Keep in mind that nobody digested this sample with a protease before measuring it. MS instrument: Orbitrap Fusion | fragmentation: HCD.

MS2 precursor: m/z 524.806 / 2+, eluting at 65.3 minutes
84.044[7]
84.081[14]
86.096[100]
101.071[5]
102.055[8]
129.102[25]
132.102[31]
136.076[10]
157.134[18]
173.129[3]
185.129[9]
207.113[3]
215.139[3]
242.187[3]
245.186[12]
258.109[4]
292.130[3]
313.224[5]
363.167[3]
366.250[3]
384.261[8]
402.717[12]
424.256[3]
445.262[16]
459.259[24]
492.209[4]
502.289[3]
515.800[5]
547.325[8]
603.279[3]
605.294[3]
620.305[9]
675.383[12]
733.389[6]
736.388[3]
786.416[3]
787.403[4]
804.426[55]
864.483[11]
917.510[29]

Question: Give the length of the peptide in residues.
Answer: Residue count: 9.

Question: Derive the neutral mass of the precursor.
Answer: 1047.597 Da, where the mass equals 2 times (m/z − 1.00728).

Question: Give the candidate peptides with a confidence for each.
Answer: ALKAYQELL
Probability: 98%
Other possibilities: none

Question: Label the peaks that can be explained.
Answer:
84.044: E-H2O immonium
84.081: K-NH3 immonium
86.096: L/I immonium
101.071: Q immonium
102.055: E immonium
132.102: y1
136.076: Y immonium
157.134: a2
185.129: b2
242.187: internal LK
245.186: y2
258.109: internal QE
292.130: internal YQ
313.224: b3
363.167: internal AYQ
366.250: b4-H2O
384.261: b4
402.717: b7 2+
459.259: b8 2+
492.209: internal AYQE
502.289: y4
515.800: p-H2O 2+
547.325: b5
675.383: b6
736.388: y6
786.416: b7-H2O
787.403: b7-NH3
804.426: b7
864.483: y7
917.510: b8

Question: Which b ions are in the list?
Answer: b2, b3, b4, b5, b6, b7 and b8.

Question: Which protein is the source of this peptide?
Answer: Protein timeless homolog (TIMELESS, Q9UNS1), residues 439 to 447.